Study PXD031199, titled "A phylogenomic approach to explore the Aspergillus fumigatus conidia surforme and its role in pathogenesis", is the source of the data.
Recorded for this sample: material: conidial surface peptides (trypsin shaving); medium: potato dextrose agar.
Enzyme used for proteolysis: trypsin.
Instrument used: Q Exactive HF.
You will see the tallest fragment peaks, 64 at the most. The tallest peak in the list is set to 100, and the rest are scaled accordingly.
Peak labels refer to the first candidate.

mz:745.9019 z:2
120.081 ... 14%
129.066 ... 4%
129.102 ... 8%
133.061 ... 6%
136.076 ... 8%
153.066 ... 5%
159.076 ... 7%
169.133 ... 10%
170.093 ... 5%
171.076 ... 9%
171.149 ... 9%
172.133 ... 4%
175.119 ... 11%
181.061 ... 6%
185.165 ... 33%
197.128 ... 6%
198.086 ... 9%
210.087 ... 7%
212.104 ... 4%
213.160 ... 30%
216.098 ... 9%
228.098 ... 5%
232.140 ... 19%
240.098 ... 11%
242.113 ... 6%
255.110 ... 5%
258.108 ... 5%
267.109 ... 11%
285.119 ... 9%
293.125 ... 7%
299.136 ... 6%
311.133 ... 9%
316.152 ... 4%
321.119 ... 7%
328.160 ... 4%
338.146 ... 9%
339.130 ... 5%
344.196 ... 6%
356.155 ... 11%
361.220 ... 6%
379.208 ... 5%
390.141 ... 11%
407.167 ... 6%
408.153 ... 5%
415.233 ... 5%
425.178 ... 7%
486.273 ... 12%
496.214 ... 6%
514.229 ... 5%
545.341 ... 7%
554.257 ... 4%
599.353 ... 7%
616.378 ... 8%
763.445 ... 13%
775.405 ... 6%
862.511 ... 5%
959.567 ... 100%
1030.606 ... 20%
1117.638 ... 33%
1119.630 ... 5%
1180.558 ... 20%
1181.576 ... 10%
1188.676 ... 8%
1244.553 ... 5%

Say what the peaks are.
120.081 (immonium F) | 159.076 (int(GT)) | 169.133 (int(PV-CO)) | 175.119 (y1) | 185.165 (int(IV-CO)) | 197.128 (int(PV)) | 198.086 (b3-H2O) | 213.160 (int(IV)) | 216.098 (b3) | 285.119 (b4-H2O) | 344.196 (y3-NH3) | 356.155 (b5-H2O) | 361.220 (y3) | 415.233 (int(APVF)) | 486.273 (int(PVFAA)) | 514.229 (b7-H2O) | 545.341 (y5) | 599.353 (y6-NH3) | 616.378 (y6) | 763.445 (y7) | 862.511 (y8) | 959.567 (y9) | 1030.606 (y10) | 1117.638 (y11) | 1188.676 (y12)

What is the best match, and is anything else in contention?
1. GGTSASAPVFAAIVSR [0.99]

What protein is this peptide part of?
Tripeptidyl-peptidase sed3 (sed3, Q70GH4, Aspergillus fumigatus), residues 496 to 511 (other genes whose proteins hold it: 4).